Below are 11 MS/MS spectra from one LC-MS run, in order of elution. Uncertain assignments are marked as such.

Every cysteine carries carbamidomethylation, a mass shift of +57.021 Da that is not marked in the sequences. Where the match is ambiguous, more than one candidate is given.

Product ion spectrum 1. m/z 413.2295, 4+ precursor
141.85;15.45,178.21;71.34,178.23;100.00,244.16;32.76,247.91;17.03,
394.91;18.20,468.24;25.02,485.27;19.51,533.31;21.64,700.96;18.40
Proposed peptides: {"KIENVPTGPNNK(gg)PK": "55%", "K(gg)IENVPTGPNNKPK": "5%"}
Fragment annotation (first sequence): {"y2": 244.16, "b4-NH3": 468.24, "b4": 485.27}

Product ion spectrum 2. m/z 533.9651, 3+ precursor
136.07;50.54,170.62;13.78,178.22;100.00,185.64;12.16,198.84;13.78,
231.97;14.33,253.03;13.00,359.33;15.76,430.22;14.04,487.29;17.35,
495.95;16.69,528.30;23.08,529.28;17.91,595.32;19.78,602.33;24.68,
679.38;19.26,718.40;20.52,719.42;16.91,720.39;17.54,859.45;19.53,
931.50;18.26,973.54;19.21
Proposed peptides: {"K(gg)AALEGVSKDLQAR": "60%", "KAALEGVSK(gg)DLQAR": "25%"}
Protein's organism: Homo sapiens
Fragment annotation (first sequence): {"y5": 602.33, "parent-NH3^3+": 528.30, "y13^2+": 679.38, "y9": 973.54, "y4": 487.29}

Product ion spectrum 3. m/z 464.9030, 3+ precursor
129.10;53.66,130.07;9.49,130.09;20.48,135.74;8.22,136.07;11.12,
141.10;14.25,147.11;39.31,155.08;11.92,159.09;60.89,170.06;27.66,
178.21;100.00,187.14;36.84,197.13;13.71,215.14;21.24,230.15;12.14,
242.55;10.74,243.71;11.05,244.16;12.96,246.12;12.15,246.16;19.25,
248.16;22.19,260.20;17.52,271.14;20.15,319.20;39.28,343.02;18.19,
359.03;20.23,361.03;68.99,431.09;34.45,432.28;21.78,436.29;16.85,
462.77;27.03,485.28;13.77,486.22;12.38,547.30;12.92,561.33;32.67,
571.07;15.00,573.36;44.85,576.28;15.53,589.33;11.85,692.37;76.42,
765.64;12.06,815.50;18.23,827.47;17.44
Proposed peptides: {"WSNAK(gg)MEIATK": "99%"}
Precursor mass error: +0.3 ppm; Explained intensity: 36%; Cleavages seen: 6 of 10; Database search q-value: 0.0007; Protein's organism: Homo sapiens; Residues whose order the peaks leave open: W1-K5
Fragment annotation: {"y6": 692.37, "immonium W": 159.09, "y1-H2O": 129.10, "y1": 147.11, "y3": 319.20, "y5": 561.33, "y2": 248.16, "y4": 432.28, "y1-NH3": 130.09, "a2": 246.12, "y2-H2O": 230.15}

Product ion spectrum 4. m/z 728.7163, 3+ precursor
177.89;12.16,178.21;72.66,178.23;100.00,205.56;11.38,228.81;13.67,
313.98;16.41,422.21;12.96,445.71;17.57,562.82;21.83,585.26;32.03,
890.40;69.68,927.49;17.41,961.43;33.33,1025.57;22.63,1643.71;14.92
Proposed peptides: {"KPK(gg)LSEEVVVAPNQESGMK": "45%", "K(gg)PKLSEEVVVAPNQESGMK": "45%"}
Protein's organism: Homo sapiens
Fragment annotation (first sequence): {"y8": 890.40, "y9": 961.43, "b8": 1025.57, "b9^2+": 562.82, "y8^2+": 445.71, "y4": 422.21}

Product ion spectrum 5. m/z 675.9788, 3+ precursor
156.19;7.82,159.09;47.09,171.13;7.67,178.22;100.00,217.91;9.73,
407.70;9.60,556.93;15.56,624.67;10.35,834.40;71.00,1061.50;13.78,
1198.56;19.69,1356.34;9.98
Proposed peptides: {"DGWPAMGIHGDK(gg)SQQER": "60%"}
Fragment annotation: {"y14^2+": 834.40, "immonium W": 159.09, "y9": 1198.56, "y8": 1061.50}

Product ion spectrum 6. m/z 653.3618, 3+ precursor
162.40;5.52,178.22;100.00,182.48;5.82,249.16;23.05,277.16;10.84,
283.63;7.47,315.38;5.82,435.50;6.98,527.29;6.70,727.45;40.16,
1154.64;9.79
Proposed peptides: {"IYVGNASVAQDIPK(gg)LQK": "55%"}
Fragment annotation: {"y5": 727.45, "a2": 249.16, "b2": 277.16, "y9": 1154.64}

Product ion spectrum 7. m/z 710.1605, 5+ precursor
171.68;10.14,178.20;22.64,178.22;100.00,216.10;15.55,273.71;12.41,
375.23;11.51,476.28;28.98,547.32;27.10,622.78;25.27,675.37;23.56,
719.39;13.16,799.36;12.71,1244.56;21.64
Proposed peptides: {"QSPVDIDTHTAK(gg)YDPSLKPLSVSYDQATSLR": "30%", "QSPVDIDTHTAKYDPSLK(gg)PLSVSYDQATSLR": "30%"}
Fragment annotation (first sequence): {"y4": 476.28, "y5": 547.32, "y6": 675.37, "b2": 216.10, "y3": 375.23}

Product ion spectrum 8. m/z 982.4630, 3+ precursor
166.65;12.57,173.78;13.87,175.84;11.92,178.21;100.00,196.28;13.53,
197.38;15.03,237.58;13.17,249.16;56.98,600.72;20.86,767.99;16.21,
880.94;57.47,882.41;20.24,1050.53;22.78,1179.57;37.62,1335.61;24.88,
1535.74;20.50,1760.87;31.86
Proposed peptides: {"YISWTEQNYPQGGK(gg)ESNMSTLLER": "60%"}
Fragment annotation: {"y15^2+": 880.94, "a2": 249.16, "y10": 1179.57, "y15": 1760.87, "y9": 1050.53, "y13": 1535.74}

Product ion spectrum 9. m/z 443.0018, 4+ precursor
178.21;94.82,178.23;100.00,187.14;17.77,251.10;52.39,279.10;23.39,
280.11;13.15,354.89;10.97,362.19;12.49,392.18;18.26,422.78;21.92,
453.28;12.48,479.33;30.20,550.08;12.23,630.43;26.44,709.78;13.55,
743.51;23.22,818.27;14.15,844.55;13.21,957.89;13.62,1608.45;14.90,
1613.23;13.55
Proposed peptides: {"DYIQEYLTLLKK(gg)K": "50%", "DYIQEYLTLLK(gg)KK": "45%"}
Protein's organism: Homo sapiens
Fragment annotation (first sequence): {"a2": 251.10, "y7^2+": 479.33, "y4": 630.43, "b2": 279.10, "y5": 743.51, "y6^2+": 422.78, "b3": 392.18}

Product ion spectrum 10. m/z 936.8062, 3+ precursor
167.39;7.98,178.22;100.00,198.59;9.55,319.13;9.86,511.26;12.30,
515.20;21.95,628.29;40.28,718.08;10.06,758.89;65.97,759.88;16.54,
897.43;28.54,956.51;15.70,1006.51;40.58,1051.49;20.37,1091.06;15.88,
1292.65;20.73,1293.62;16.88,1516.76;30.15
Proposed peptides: {"(ac)-MFHGIPATPGIGAPGNK(gg)PELYEEVK": "90%"}
Precursor mass error: +0.5 ppm; Explained intensity: 65%; Cleavages seen: 6 of 24; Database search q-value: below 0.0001; Protein's organism: Homo sapiens; Residues whose order the peaks leave open: M1-G4, P6-T8, P9-G10, I11-A13, P14-K17, P18-K25
Fragment annotation: {"y12^2+": 758.89, "y8": 1006.51, "b5": 628.29, "y12": 1516.76, "b8": 897.43, "b4": 515.20, "b13": 1292.65, "b10": 1051.49, "y20^2+": 1091.06, "y17^2+": 956.51, "internal PGNK(gg)": 511.26}

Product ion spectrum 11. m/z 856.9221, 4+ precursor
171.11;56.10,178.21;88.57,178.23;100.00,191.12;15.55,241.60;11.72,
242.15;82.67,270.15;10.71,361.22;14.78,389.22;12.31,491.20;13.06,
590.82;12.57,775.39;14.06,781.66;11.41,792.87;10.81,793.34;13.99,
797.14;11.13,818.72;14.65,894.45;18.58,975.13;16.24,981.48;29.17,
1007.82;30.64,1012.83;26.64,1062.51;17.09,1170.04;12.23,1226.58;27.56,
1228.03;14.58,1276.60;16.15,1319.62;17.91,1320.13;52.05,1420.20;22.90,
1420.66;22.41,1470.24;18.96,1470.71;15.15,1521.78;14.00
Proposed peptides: {"GIAFPTSISVNNCVCHFSPLK(gg)SDQDYILK": "90%"}
Precursor mass error: +0.0 ppm; Explained intensity: 39%; Cleavages seen: 7 of 28; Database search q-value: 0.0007; Protein's organism: Homo sapiens; Residues whose order the peaks leave open: G1-I2, P5-I8, S9-V10, N11-K21, D23-K29
Fragment annotation: {"b3": 242.15, "b2": 171.11, "y21^2+ M+1": 1320.13, "y8": 981.48, "y19^2+": 1226.58, "y25^3+": 1012.83, "y7": 894.45, "y21^2+": 1319.62, "a4": 361.22, "b4": 389.22}

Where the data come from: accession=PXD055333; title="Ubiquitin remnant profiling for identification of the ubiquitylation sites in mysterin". In terms of species, the sample is from Homo sapiens. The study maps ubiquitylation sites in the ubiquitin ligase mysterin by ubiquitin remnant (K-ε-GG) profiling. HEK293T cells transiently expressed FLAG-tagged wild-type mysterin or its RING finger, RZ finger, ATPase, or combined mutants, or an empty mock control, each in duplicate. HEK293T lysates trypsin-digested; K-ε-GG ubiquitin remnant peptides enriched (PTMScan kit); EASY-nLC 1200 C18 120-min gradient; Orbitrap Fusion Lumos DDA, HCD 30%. The sample: strain: HEK293T; material: cells; genotype: mysterin ATPase mutant (K2426A/K2775A) overexpression; extract: K-ε-GG ubiquitin remnant peptide enrichment. The peptides come from proteins digested with trypsin. Precursors were fragmented using HCD; instrument: Orbitrap Fusion Lumos.